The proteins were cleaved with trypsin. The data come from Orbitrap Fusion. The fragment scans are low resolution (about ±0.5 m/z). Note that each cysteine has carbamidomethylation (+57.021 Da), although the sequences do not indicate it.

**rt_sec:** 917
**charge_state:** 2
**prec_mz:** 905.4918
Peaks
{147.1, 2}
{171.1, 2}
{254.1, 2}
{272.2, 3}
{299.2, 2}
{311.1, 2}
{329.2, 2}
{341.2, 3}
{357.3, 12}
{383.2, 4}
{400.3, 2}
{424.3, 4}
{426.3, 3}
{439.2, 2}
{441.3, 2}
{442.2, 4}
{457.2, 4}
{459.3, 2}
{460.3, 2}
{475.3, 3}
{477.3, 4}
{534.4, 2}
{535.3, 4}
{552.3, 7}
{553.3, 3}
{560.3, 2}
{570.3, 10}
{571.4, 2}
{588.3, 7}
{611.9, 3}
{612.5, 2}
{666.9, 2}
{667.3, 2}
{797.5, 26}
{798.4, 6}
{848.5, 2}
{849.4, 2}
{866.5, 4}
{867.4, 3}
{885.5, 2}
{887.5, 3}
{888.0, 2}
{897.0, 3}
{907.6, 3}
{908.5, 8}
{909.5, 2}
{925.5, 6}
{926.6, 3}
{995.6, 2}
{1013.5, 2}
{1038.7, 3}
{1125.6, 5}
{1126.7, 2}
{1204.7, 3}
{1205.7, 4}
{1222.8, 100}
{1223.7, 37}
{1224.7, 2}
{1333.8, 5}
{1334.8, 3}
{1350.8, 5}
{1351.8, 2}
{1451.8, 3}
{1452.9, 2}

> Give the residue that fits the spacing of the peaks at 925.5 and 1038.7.
The observed gap, 113.2, agrees with the residue mass of leucine or isoleucine (L/I), 113.1.

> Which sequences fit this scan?
1. IGTSTQPSIQPNTQPIK, 99%

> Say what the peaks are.
y11 (1222.8) | y11 M+1 (1223.7) | y7 (797.5) | y3 (357.3) | b6-H2O (570.3) | y8-NH3 (908.5) | b6 (588.3) | y8 (925.5) | y7 M+1 (798.4) | y10 (1125.6) | y12-NH3 (1333.8) | y12 (1350.8) | b5-H2O (442.2) | y11-NH3 (1205.7) | b3 (272.2) | y11-H2O (1204.7) | y11(2+) (611.9) | b4-H2O (341.2) | y12-NH3 M+1 (1334.8) | y8 M+1 (926.6) | y8-H2O (907.6) | y13 (1451.8) | y9 (1038.7) | y12 M+1 (1351.8) | b2 (171.1) | y1 (147.1) | y13 M+1 (1452.9) | a6 (560.3) | b7-H2O (667.3) | b10-H2O (995.6) | y10 M+1 (1126.7) | y8-NH3 M+1 (909.5) | b10 (1013.5) | b9 (885.5) | b3-H2O (254.1)